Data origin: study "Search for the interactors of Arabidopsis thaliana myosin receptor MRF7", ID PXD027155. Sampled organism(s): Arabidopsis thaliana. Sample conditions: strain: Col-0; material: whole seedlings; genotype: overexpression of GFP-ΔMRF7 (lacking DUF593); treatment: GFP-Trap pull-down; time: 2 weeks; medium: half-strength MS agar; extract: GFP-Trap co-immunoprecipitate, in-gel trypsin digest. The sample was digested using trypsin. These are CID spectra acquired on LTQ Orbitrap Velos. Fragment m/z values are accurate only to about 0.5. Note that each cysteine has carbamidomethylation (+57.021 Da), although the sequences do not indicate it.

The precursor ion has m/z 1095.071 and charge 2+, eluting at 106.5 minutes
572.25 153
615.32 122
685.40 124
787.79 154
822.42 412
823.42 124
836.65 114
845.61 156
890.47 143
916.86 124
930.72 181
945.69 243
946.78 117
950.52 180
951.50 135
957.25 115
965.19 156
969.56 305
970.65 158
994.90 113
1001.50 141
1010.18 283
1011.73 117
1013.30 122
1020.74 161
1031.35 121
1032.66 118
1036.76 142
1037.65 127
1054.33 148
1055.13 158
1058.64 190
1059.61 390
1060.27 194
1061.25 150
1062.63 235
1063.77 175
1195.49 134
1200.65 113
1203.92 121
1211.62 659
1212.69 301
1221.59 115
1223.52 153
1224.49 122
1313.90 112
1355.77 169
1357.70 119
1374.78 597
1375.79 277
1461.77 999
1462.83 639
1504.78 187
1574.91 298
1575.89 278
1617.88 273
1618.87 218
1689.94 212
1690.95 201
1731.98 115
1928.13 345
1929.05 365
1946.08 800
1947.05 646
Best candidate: GIESLDLSYNQFHLNTIPK [99%]
Chemical formula: C99H153N25O31 | Share of listed intensity explained: 60% | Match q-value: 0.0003 | Neutral mass: 2188.127 Da | Order not fixed by the main ion series: G1-I2, S4-L5, N10-Q11, T16-I17, P18-K19
Peak labels: 615.32: b6, 685.40: y6, 822.42: y7, 823.42: y7 13C, 836.65: y14-H2O^2+, 845.61: y14^2+, 945.69: y16^2+, 950.52: a9, 969.56: y8, 970.65: y8 13C, 1010.18: y17^2+, 1211.62: y10, 1212.69: y10 13C, 1374.78: y11, 1375.79: y11 13C, 1461.77: y12, 1462.83: y12 13C, 1504.78: b13, 1574.91: y13, 1575.89: y13 13C, 1617.88: b14, 1618.87: b14 13C, 1689.94: y14, 1690.95: y14 13C, 1731.98: b15, 1946.08: b17, 1947.05: b17 13C